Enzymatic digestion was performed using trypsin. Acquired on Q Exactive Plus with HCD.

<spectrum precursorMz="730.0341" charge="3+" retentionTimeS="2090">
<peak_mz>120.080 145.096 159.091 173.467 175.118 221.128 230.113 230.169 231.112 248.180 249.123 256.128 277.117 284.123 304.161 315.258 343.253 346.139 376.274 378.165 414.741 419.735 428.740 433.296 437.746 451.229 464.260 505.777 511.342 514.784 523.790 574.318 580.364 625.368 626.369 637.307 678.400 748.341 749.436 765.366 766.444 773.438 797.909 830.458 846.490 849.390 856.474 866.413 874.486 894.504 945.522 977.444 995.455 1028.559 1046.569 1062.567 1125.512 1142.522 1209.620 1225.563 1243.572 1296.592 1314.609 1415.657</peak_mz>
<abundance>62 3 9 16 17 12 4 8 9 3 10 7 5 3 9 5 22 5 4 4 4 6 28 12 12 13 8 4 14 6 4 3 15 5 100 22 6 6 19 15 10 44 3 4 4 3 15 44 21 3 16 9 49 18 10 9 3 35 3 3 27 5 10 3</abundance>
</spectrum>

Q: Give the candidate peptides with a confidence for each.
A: (tmt)-LPADFTATFETQWFER 0.99

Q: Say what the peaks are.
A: 626.369 -> b4+, 120.080 -> imm F, 995.455 -> y7+, 773.438 -> b5+, 866.413 -> y6+, 1142.522 -> y8+, 1243.572 -> y9+, 343.253 -> b1+, 637.307 -> y4+, 874.486 -> b6+, 1028.559 -> b8-H2O+, 175.118 -> y1+, 945.522 -> b7+, 856.474 -> b6-H2O+, 765.366 -> y5+, 511.342 -> b3+, 451.229 -> y3+, 221.128 -> int FT-CO, 1046.569 -> b8+, 249.123 -> int FT, 1314.609 -> y10+, 977.444 -> y7-H2O+, 159.091 -> imm W, 231.112 -> int FT-H2O, 304.161 -> y2+, 230.169 -> whole tag, 748.341 -> y5-NH3+, 1296.592 -> y10-H2O+, 277.117 -> int FE, 315.258 -> a1+, 378.165 -> int TFE, 230.113 -> int TQ, 846.490 -> a6+, 284.123 -> int PAD, 1225.563 -> y9-H2O+, 1415.657 -> y11+, 849.390 -> y6-NH3+

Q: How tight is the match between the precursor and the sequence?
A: Referenced to the computed m/z of 730.0353, the error is -1.6 ppm.